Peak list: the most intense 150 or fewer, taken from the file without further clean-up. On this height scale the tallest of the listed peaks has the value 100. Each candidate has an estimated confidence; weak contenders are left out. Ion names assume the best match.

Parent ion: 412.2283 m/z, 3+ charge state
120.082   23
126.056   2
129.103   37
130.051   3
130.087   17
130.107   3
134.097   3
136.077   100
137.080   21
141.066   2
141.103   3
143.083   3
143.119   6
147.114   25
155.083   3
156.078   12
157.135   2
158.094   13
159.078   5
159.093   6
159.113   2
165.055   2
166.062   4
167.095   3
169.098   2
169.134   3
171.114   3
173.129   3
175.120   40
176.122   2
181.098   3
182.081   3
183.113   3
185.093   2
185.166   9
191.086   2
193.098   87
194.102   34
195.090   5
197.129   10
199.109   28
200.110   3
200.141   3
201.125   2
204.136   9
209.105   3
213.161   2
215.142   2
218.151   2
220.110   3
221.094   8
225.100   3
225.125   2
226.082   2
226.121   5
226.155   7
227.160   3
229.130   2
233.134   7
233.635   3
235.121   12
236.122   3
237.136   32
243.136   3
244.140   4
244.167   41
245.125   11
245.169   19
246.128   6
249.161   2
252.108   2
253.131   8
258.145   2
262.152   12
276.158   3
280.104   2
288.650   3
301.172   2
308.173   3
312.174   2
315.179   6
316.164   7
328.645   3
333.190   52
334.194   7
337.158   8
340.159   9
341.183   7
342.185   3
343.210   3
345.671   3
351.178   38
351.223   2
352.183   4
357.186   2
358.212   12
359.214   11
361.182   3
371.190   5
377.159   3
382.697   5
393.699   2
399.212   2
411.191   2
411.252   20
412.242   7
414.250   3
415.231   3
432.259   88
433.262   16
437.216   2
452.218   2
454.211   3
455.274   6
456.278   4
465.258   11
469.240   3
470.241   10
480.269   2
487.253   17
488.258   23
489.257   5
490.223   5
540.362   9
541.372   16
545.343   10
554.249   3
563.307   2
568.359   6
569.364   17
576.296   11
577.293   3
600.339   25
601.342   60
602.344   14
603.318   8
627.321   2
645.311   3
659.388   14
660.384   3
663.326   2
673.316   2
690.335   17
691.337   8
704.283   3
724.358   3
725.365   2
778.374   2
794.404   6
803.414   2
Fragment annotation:
175.120 y1 +R
262.152 y2 +S
333.190 y3 +A
432.259 y4 +V
545.343 y5 +I
659.388 y6 +N
237.136 b2 +VH
351.178 b3 +N
576.296 b5 +PQ
288.650 b5^2+
690.335 b6 +N
345.671 b6^2+
803.414 b7 +I
158.094 y1-17
244.140 y2-18
245.125 y2-17
315.179 y3-18
316.164 y3-17
414.250 y4-18
415.231 y4-17
673.316 b6-17
337.158 b6-17^2+
393.699 b7-17^2+
258.145 int(VAS)
176.122 y1 iso1
334.194 y3 iso1
352.183 b3 iso1
433.262 y4 iso1
691.337 b6 iso1
Peptide call: VHNPQNIVASR
ID confidence: 0.99
PTMs: none | Mass error: +4.2 ppm | Cleavages seen: 8 of 10 | Order not fixed by the main ion series: V1-H2, P4-Q5

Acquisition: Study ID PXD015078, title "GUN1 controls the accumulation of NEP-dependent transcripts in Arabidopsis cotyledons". Sample origin: Arabidopsis thaliana. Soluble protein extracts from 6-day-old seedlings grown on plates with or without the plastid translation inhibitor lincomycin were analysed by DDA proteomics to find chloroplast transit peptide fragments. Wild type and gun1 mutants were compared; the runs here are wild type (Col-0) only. Enzyme used for proteolysis: trypsin. Acquired on Q Exactive.